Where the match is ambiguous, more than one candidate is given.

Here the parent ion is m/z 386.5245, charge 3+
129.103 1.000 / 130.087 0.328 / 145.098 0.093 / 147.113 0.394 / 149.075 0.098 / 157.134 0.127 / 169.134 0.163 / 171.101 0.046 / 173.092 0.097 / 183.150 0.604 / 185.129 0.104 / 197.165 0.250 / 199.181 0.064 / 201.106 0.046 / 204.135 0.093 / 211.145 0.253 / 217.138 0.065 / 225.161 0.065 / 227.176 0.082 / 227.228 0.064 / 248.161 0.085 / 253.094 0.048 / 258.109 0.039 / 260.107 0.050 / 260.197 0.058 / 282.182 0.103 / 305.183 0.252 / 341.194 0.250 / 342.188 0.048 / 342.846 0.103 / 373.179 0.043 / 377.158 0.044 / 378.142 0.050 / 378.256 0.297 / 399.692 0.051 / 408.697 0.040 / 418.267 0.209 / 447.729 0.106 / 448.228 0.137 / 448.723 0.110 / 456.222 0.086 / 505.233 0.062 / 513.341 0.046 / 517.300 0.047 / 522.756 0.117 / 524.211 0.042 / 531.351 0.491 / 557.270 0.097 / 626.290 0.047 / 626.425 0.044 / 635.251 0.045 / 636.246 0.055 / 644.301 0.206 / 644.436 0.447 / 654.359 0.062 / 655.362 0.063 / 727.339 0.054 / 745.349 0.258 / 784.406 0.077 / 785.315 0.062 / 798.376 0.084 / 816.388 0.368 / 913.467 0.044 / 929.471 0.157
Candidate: MPLATSTDHGK
Estimated confidence: firm
Mods: none; Calculated monoisotopic mass: 1156.5547 Da; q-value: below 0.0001; Organism: Danio rerio; Observed mass: 1156.552 Da; Order not shown by the fragments: none
Assignments:
147.11	y1+ +K
204.14	y2+ +G
341.19	y3+ +H
171.10	y3++
456.22	y4+ +D
557.27	y5+ +T
644.30	y6+ +S
745.35	y7+ +T
373.18	y7++
816.39	y8+ +A
408.70	y8++
929.47	y9+ +L
342.85	y10+++ +P
342.19	b3+ +MPL
129.10	y1-H2O+
130.09	y1-NH3+
626.29	y6-H2O+
727.34	y7-H2O+
798.38	y8-H2O+
399.69	y8-H2O++
201.11	a2+
282.18	int(PLA)
Likely interfering peptide: KILIGTK (2+), giving y2+ 248.16, y3+ 305.18, y4+ 418.27, y5+ 531.35, b6+ 626.43, y6+ 644.44

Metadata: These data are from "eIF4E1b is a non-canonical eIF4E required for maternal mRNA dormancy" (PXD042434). Source species: Danio rerio. Digestion enzyme: trypsin. Fragmented by HCD.